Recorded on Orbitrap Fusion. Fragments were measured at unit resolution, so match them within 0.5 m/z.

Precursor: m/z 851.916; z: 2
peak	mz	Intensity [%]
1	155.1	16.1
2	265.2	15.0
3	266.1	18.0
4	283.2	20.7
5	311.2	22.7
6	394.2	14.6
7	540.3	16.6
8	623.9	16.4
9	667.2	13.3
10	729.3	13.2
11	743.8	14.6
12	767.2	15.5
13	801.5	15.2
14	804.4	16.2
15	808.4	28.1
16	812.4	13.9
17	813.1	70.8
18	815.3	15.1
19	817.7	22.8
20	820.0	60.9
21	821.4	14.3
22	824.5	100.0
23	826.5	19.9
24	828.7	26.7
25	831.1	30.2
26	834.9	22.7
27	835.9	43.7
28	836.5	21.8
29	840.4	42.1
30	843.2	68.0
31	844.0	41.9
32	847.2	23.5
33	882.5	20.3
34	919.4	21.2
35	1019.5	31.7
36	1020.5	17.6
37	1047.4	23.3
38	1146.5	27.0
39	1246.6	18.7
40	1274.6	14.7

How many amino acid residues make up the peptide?
Length: 14 residues.

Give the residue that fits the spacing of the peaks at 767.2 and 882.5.
A difference of 115.3 is observed; it matches aspartate (D), residue mass 115.0.

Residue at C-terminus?
Lysine (K).

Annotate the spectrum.
155.1 (y1), 283.2 (y2), 540.3 (y4), 767.2 (y6), 882.5 (y7), 1019.5 (y8), 1246.6 (y10), 623.9 (y10²⁺), 821.4 (b7), 265.2 (y2-H2O), 266.1 (y2-NH3), 394.2 (y3-H2O), 311.2 (b3-NH3), 667.2 (b6-NH3), 804.4 (b7-NH3), 919.4 (b8-NH3), 1047.4 (b9-NH3), 1146.5 (b10-NH3), 1274.6 (b11-NH3), 843.2 (precursor-H2O²⁺), 1020.5 (y8 isotope)

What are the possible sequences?
- QAQENLHDQVQEQK[Label:13C(6)15N(2)], 0.99

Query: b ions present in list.
b7.

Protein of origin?
Early endosome antigen 1 (EEA1, Q15075), residues 593 to 606.

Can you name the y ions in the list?
y1, y2, y4, y6, y7, y8 and y10.

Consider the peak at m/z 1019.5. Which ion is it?
m/z 1019.5 = y8; the last 8 residues (HDQVQEQK), charge 1+.